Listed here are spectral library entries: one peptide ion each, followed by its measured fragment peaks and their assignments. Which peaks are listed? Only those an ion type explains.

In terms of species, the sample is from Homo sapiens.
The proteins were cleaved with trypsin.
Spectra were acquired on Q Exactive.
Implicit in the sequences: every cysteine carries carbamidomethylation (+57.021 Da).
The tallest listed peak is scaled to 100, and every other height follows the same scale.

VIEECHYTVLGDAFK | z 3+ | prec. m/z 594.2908
[185.165, 100%] a2
[213.159, 33%] b2
[850.466, 29%] y8
[784.853, 28%] y13^2+
[1013.526, 24%] y9
[650.355, 24%] y6
[775.848, 23%] y13-H2O^2+
[537.267, 23%] y5
[294.180, 22%] y2
[147.113, 22%] y1
[365.218, 19%] y3
[841.390, 14%] y14^2+
Confidence: confident, 99%